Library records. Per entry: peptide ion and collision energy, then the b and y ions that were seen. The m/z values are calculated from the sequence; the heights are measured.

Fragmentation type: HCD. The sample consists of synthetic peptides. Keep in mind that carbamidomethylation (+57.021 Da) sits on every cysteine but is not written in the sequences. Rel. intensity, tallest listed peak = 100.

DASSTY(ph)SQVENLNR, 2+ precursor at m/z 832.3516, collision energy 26
[175.119, 14] <y1>
[187.071, 19] <b2>
[274.103, 16] <b3>
[289.162, 35] <y2>
[361.135, 3] <b4>
[402.246, 25] <y3>
[516.289, 47] <y4>
[645.331, 100] <y5>
[652.288, 13] <y10^2>
[695.804, 36] <y11^2>
[705.213, 6] <b6>
[739.320, 21] <y12^2>
[744.400, 51] <y6>
[872.458, 24] <y7>
[920.303, 4] <b8>
[959.490, 85] <y8>
[1019.372, 19] <b9>
[1148.414, 5] <b10>
[1202.520, 49] <y9>
[1303.568, 21] <y10>
[1375.541, 8] <b12>
[1390.600, 13] <y11>
[1477.632, 3] <y12>

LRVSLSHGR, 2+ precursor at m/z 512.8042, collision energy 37
[175.119, 74] <y1>
[232.140, 16] <y2>
[270.192, 29] <b2>
[328.677, 3] <y6^2>
[369.199, 13] <y3>
[369.261, 3] <b3>
[378.212, 8] <y7^2>
[397.238, 13] <b7^2>
[425.748, 13] <b8^2>
[456.231, 21] <y4>
[656.347, 53] <y6>
[755.416, 100] <y7>
[793.468, 13] <b7>
[850.489, 16] <b8>

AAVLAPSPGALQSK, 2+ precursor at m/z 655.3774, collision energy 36
[143.081, 17] <b2>
[234.145, 5] <y2>
[242.150, 79] <b3>
[350.703, 15] <y7^2>
[355.234, 25] <b4>
[362.203, 13] <y3>
[394.219, 3] <y8^2>
[426.271, 3] <b5>
[442.745, 6] <y9^2>
[475.287, 14] <y4>
[546.325, 6] <y5>
[603.346, 6] <y6>
[700.399, 100] <y7>
[787.431, 18] <y8>
[884.484, 90] <y9>
[955.521, 25] <y10>
[1068.605, 8] <y11>

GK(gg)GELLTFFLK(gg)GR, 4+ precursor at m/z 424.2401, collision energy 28
[175.119, 4] <y1>
[232.140, 37] <y2>
[237.643, 4] <y3^2>
[243.619, 4] <b4^2>
[294.185, 15] <y4^2>
[300.167, 19] <b2>
[357.188, 4] <b3>
[367.719, 26] <y5^2>
[407.227, 3] <b7^2>
[441.253, 18] <y6^2>
[474.278, 86] <y3>
[480.761, 1] <b8^2>
[486.231, 19] <b4>
[491.777, 17] <y7^2>
[548.319, 6] <y8^2>
[554.295, 4] <b9^2>
[587.362, 90] <y4>
[599.315, 53] <b5>
[604.861, 2] <y9^2>
[712.399, 12] <b6>
[734.431, 100] <y5>
[813.446, 7] <b7>
[881.499, 24] <y6>
[960.515, 5] <b8>
[982.547, 17] <y7>
[1095.631, 1] <y8>

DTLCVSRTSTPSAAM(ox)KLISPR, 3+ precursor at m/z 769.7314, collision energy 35
[175.119, 44] <y1>
[217.082, 53] <b2>
[272.172, 27] <y2>
[330.166, 10] <b3>
[357.237, 10] <y6^2>
[359.204, 54] <y3>
[416.703, 2] <b7^2>
[430.755, 11] <y7^2>
[466.273, 8] <y8^2>
[467.227, 3] <b8^2>
[472.288, 80] <y4>
[490.197, 12] <b4>
[501.792, 4] <y9^2>
[545.308, 4] <y10^2>
[561.266, 4] <b10^2>
[585.372, 100] <y5>
[589.265, 3] <b5>
[593.834, 29] <y11^2>
[653.309, 4] <b12^2>
[713.467, 52] <y6>
[724.346, 2] <b14^2>
[816.448, 5] <y15^2>
[832.398, 8] <b7>
[859.965, 10] <y16^2>
[860.502, 20] <y7>
[909.499, 12] <y17^2>
[918.453, 5] <b17^2>
[931.539, 8] <y8>
[989.514, 16] <y18^2>
[1020.478, 8] <b9>
[1046.056, 5] <y19^2>
[1089.609, 4] <y10>
[1121.526, 31] <b10>
[1186.661, 7] <y11>
[1305.610, 3] <b12>
[1376.647, 3] <b13>

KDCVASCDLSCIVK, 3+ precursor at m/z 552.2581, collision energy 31
[147.113, 27] <y1>
[244.129, 7] <b2>
[246.181, 18] <y2>
[252.118, 2] <b4^2>
[287.636, 10] <b5^2>
[303.668, 3] <y5^2>
[331.152, 13] <b6^2>
[359.265, 3] <y3>
[360.210, 3] <y6^2>
[404.160, 8] <b3>
[497.738, 10] <y8^2>
[503.228, 41] <b4>
[519.296, 18] <y4>
[574.265, 49] <b5>
[606.328, 100] <y5>
[661.297, 20] <b6>
[719.412, 47] <y6>
[821.328, 3] <b7>
[834.439, 65] <y7>
[936.355, 55] <b8>
[994.470, 13] <y8>
[1081.502, 8] <y9>

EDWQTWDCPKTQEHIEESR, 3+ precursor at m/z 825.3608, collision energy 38
[175.119, 28] <y1>
[245.077, 29] <b2>
[262.151, 84] <y2>
[385.693, 13] <y6^2>
[391.194, 31] <y3>
[431.156, 15] <b3>
[520.236, 62] <y4>
[564.768, 18] <y9^2>
[628.815, 29] <y10^2>
[633.320, 55] <y5>
[677.341, 79] <y11^2>
[757.357, 59] <y12^2>
[770.379, 71] <y6>
[814.870, 35] <y13^2>
[899.422, 55] <y7>
[907.910, 39] <y14^2>
[958.434, 42] <y15^2>
[1027.480, 53] <y8>
[1128.528, 100] <y9>
[1256.623, 18] <y10>
[1353.676, 69] <y11>
[1513.706, 7] <y12>
[1628.733, 4] <y13>

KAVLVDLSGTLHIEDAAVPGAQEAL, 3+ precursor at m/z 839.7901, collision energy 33
[132.102, 16] <y1>
[200.139, 5] <b2>
[203.139, 14] <y2>
[299.208, 13] <b3>
[332.182, 4] <y3>
[412.292, 14] <b4>
[460.240, 4] <y4>
[511.360, 15] <b5>
[617.861, 28] <b12^2>
[626.387, 8] <b6>
[674.403, 13] <b13^2>
[685.352, 80] <y7>
[738.925, 13] <b14^2>
[784.420, 3] <y8>
[796.438, 35] <b15^2>
[826.503, 3] <b8>
[831.957, 59] <b16^2>
[867.475, 100] <b17^2>
[917.009, 45] <b18^2>
[965.536, 1] <b19^2>
[984.572, 2] <b10>
[994.047, 2] <b20^2>
[1029.565, 3] <b21^2>
[1097.656, 5] <b11>
[1234.715, 2] <b12>

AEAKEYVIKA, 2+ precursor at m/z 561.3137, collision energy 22
[201.087, 13] <b2>
[218.150, 40] <y2>
[272.124, 6] <b3>
[331.234, 10] <y3>
[400.219, 2] <b4>
[425.755, 3] <y7^2>
[430.302, 3] <y4>
[452.742, 2] <b8^2>
[461.274, 82] <y8^2>
[516.790, 20] <b9^2>
[525.795, 19] <y9^2>
[529.262, 5] <b5>
[593.366, 6] <y5>
[692.325, 5] <b6>
[722.408, 10] <y6>
[791.393, 30] <b7>
[850.503, 6] <y7>
[904.477, 100] <b8>
[921.540, 15] <y8>

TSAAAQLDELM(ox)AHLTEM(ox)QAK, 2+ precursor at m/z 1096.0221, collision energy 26
[260.124, 33] <b3>
[331.161, 67] <b4>
[402.198, 67] <b5>
[493.244, 33] <y4>
[530.257, 67] <b6>
[622.286, 33] <y5>
[643.341, 67] <b7>
[723.334, 100] <y6>
[758.368, 67] <b8>
[836.418, 67] <y7>
[887.411, 33] <b9>
[895.427, 33] <y15^2>
[930.945, 67] <y16^2>
[966.464, 67] <y17^2>
[973.477, 67] <y8>
[1044.514, 67] <y9>
[1191.550, 67] <y10>
[1304.634, 33] <y11>
[1355.626, 33] <b13>
[1433.676, 33] <y12>
[1548.703, 67] <y13>
[1661.787, 33] <y14>